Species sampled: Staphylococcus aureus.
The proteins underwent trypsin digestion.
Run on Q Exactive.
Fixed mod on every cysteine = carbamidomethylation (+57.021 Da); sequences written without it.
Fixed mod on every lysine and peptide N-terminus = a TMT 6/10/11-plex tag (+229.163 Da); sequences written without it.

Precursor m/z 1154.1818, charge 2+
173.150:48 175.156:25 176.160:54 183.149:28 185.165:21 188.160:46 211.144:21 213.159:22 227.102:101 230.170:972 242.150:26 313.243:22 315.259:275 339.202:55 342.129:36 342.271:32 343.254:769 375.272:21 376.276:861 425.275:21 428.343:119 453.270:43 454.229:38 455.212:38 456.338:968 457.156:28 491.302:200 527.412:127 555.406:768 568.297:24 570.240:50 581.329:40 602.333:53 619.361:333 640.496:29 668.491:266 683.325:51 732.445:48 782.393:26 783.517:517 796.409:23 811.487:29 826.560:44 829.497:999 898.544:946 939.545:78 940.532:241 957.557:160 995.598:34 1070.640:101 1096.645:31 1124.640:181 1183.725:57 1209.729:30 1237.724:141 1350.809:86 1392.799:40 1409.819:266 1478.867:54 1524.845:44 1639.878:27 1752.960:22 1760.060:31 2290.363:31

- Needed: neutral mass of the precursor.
  The m/z less the proton mass (1.00728), all multiplied by 2, is 2306.349 Da.

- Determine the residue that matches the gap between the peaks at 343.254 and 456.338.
  A residue mass of 113.084, that of leucine or isoleucine (L/I), matches the observed gap of 113.084.

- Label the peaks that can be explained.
  376.276  y1
491.302  y2
619.361  y3
732.445  y4
829.497  y5
957.557  y6
1070.640  y7
1183.725  y8
1409.819  y10
1524.845  y11
1639.878  y12
1752.960  y13
343.254  b1
456.338  b2
555.406  b3
668.491  b4
783.517  b5
898.544  b6
995.598  b7
1124.640  b8
1237.724  b9
1350.809  b10
1478.867  b11
602.333  y3-NH3
811.487  y5-H2O
939.545  y6-H2O
940.532  y6-NH3
1392.799  y10-NH3
315.259  a1
428.343  a2
527.412  a3
640.496  a4
1096.645  a8
1209.729  a9
183.149  internal PI-CO
185.165  internal LV-CO
211.144  internal PI
213.159  internal LV
227.102  internal PE
242.150  internal IQ
339.202  internal IQP
342.129  internal DPE
453.270  internal PELI
454.229  internal PIQD
455.212  internal DPEL
457.156  internal DDPE
581.329  internal PELIQ
230.170  cleaved tag

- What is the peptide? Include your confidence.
  LLVLDDPELIQPIQDK [secure, 99%]

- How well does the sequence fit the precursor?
  From the calculated m/z, 1154.1824, an error of -0.5 ppm follows.

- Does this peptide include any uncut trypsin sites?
  None.

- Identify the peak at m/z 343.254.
  m/z 343.254, ion b1, the first residue (L), charge 1+.

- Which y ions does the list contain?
  y1, y2, y3, y4, y5, y6, y7, y8, y10, y11, y12 and y13.